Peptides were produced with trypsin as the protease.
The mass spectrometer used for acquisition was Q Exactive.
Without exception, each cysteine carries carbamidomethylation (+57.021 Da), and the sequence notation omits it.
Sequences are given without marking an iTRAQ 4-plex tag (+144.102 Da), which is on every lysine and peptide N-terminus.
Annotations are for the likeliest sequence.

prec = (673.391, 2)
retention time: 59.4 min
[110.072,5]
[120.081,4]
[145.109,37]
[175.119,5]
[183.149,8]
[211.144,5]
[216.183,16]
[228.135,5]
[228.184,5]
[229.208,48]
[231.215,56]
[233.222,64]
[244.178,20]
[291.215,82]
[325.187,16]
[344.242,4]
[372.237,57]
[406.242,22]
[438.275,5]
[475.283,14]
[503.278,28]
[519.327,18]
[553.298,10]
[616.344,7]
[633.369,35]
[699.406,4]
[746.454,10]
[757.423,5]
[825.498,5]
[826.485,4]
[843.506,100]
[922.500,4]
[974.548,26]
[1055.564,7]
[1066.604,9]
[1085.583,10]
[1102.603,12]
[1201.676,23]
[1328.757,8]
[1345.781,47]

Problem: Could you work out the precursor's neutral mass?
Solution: 1344.767 Da [(m/z − 1.00728) × 2].

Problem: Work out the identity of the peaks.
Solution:
m/z 291.215: y1
m/z 406.242: y2
m/z 519.327: y3
m/z 633.369: y4
m/z 746.454: y5
m/z 843.506: y6
m/z 974.548: y7
m/z 1102.603: y8
m/z 244.178: b1
m/z 372.237: b2
m/z 503.278: b3
m/z 1055.564: b8
m/z 616.344: y4-NH3
m/z 825.498: y6-H2O
m/z 826.485: y6-NH3
m/z 1085.583: y8-NH3
m/z 216.183: a1
m/z 344.242: a2
m/z 475.283: a3
m/z 1345.781: precursor
m/z 183.149: internal-PI-CO
m/z 211.144: internal-PI
m/z 228.135: internal-IN
m/z 325.187: internal-PIN
m/z 438.275: internal-PINL
m/z 553.298: internal-PINLD
m/z 145.109: whole tag

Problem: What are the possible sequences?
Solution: VQMPINLDK (prob. 0.99)

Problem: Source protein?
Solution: Adhesin (E8M63_05665, A0A4T9UDA3), residues 67 to 75.

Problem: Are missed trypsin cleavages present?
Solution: It has none.

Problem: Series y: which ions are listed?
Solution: y1, y2, y3, y4, y5, y6, y7 and y8.

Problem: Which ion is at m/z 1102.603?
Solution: What appears at m/z 1102.603 is y8, namely the last 8 residues (QMPINLDK), charge 1+.